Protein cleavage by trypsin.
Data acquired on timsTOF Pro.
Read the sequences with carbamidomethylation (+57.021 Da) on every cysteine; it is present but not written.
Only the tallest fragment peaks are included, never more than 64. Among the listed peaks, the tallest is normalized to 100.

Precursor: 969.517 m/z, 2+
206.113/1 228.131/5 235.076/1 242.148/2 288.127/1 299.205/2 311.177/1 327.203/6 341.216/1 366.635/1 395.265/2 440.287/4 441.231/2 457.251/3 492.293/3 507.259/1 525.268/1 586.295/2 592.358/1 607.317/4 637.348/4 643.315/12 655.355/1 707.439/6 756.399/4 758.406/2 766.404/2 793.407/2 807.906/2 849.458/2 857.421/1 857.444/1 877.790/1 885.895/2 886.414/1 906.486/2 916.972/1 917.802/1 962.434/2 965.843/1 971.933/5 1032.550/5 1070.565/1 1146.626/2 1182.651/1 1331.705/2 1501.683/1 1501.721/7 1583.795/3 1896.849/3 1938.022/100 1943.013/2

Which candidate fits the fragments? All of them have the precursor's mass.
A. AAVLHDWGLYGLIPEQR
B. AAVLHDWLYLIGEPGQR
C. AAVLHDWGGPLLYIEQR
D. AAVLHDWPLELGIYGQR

Choice B (AAVLHDWLYLIGEPGQR).

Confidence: near certain
Matched peaks: b3 = 242.148 | y4 = 457.251 | b5 = 492.293 | y5 = 586.295 | b6 = 607.317 | y6 = 643.315 | y7 = 756.399 | b7 = 793.407 | b8 = 906.486 | y9 = 1032.550 | b10 = 1182.651 | y11 = 1331.705 | y13 = 1583.795 | precursor = 1938.022